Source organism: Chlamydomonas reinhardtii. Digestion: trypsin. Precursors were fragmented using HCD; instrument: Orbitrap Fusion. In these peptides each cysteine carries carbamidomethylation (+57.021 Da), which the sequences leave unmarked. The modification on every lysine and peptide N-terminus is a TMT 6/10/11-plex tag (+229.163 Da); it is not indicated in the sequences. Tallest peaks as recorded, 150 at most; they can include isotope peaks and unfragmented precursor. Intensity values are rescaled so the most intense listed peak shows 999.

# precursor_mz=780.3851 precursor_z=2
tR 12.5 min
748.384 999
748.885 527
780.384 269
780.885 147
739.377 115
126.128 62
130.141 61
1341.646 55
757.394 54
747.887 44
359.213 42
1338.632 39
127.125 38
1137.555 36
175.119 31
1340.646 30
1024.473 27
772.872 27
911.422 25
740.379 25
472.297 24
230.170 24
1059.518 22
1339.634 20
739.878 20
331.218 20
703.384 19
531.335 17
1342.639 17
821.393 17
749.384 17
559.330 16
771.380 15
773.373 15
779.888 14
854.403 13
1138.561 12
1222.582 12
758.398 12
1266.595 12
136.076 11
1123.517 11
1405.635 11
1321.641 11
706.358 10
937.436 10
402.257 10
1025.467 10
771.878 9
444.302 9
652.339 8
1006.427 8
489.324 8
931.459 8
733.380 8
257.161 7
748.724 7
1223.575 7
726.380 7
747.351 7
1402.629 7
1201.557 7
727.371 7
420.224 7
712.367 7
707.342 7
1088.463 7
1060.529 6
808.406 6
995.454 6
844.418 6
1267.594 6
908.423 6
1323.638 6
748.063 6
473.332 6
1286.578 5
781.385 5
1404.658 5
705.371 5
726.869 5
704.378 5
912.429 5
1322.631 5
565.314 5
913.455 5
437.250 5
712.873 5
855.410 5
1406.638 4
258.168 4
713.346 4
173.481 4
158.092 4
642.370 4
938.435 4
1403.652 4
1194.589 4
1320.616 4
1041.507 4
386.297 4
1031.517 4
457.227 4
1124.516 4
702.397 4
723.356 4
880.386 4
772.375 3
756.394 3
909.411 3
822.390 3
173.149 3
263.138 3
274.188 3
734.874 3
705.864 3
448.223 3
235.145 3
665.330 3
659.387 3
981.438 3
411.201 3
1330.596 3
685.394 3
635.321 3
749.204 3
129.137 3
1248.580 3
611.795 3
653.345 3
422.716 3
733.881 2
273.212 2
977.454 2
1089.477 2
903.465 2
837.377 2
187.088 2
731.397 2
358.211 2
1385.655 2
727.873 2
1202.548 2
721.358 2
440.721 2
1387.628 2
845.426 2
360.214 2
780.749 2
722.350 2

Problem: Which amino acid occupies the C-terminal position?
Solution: Arginine [R].

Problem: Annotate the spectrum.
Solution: 175.119 [y1+] | 274.188 [y2+] | 437.250 [y3+] | 565.314 [y4+] | 652.339 [y5+] | 739.377 [y6+] | 854.403 [y7+] | 1088.463 [y9+] | 1201.557 [y10+] | 359.213 [b1+] | 472.297 [b2+] | 559.330 [b3+] | 821.393 [b5+] | 908.423 [b6+] | 995.454 [b7+] | 1123.517 [b8+] | 1286.578 [b9+] | 1385.655 [b10+] | 158.092 [y1-NH3+] | 257.161 [y2-NH3+] | 420.224 [y3-NH3+] | 635.321 [y5-NH3+] | 721.358 [y6-H2O+] | 722.350 [y6-NH3+] | 837.377 [y7-NH3+] | 937.436 [y8-CH4SO+] | 1024.473 [y9-CH4SO+] | 1137.555 [y10-CH4SO+] | 642.370 [b4-CH4SO+] | 757.394 [b5-CH4SO+] | 931.459 [b7-CH4SO+] | 977.454 [b7-H2O+] | 1059.518 [b8-CH4SO+] | 1222.582 [b9-CH4SO+] | 331.218 [a1+] | 444.302 [a2+] | 531.335 [a3+] | 748.384 [precursor-CH4SO++] | 771.380 [precursor-H2O++] | 780.384 [precursor++] | 136.076 [immonium Y] | 230.170 [whole tag] | 126.128 [tag reporter] | 127.125 [tag reporter] | 129.137 [tag reporter] | 130.141 [tag reporter] | 360.214 [b1+ iso1] | 653.345 [y5+ iso1] | 740.379 [y6+ iso1] | 748.885 [precursor-CH4SO++ iso1] | 749.384 [precursor-CH4SO++ iso2] | 758.398 [b5-CH4SO+ iso1] | 771.878 [precursor-H2O++ iso1] | 772.375 [precursor-H2O++ iso2] | 780.885 [precursor++ iso1] | 781.385 [precursor++ iso2] | 822.390 [b5+ iso1] | 855.410 [y7+ iso1] | 938.435 [y8-CH4SO+ iso1] | 1025.467 [y9-CH4SO+ iso1] | 1060.529 [b8-CH4SO+ iso1] | 1124.516 [b8+ iso1] | 1138.561 [y10-CH4SO+ iso1] | 1223.575 [b9-CH4SO+ iso1]

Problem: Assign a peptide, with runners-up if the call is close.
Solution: ELSM(+15.99)DSSQYVR
Assignment confidence: confident
Could also be: none

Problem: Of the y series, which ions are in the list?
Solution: y1, y2, y3, y4, y5, y6, y7, y9 and y10.